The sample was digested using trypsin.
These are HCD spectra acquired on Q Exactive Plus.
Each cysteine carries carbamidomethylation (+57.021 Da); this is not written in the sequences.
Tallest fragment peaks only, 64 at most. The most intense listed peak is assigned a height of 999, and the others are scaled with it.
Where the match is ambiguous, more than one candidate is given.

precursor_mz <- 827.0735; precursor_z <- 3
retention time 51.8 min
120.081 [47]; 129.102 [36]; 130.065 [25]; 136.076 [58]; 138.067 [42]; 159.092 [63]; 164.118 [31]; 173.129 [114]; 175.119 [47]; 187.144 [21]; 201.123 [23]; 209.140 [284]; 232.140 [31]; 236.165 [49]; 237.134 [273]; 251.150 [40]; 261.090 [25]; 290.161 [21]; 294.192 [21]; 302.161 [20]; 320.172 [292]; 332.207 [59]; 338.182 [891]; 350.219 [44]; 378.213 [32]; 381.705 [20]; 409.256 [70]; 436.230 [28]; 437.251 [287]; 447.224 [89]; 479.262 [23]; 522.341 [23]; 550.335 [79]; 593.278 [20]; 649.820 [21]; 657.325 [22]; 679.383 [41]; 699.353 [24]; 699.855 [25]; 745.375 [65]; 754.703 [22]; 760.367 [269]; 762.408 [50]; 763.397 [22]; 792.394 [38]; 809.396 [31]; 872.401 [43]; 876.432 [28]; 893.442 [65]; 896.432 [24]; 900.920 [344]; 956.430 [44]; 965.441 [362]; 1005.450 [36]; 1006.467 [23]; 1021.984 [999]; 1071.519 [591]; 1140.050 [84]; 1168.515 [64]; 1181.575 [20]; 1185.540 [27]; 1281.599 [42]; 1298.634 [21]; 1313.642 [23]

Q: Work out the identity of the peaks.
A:
m/z 175.119: y(1)
m/z 232.140: y(2)
m/z 762.408: y(6)
m/z 381.705: y(6)²⁺
m/z 893.442: y(7)
m/z 447.224: y(7)²⁺
m/z 1185.540: y(9)
m/z 593.278: y(9)²⁺
m/z 1298.634: y(10)
m/z 649.820: y(10)²⁺
m/z 699.353: y(11)²⁺
m/z 792.394: y(12)²⁺
m/z 872.401: y(13)²⁺
m/z 900.920: y(14)²⁺
m/z 965.441: y(15)²⁺
m/z 1021.984: y(16)²⁺
m/z 1071.519: y(17)²⁺
m/z 1140.050: y(18)²⁺
m/z 760.367: y(18)³⁺
m/z 201.123: b(2)
m/z 338.182: b(3)
m/z 437.251: b(4)
m/z 550.335: b(5)
m/z 679.383: b(6)
m/z 896.432: b(8)
m/z 1181.575: b(10)
m/z 745.375: y(6)-NH3
m/z 1005.450: y(8)-NH3
m/z 1168.515: y(9)-NH3
m/z 1281.599: y(10)-NH3
m/z 320.172: b(3)-H2O
m/z 173.129: a(2)
m/z 409.256: a(4)
m/z 522.341: a(5)
m/z 209.140: int(HV-CO)
m/z 237.134: int(HV)
m/z 251.150: int(LH)
m/z 261.090: int(EM)
m/z 350.219: int(LHV)
m/z 479.262: int(HVLE)
m/z 136.076: immonium Y
m/z 159.092: immonium W
m/z 699.855: y(11)²⁺ isotope

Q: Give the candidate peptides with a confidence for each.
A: SLHVLEGCWVLYEMPNYRGR, 99%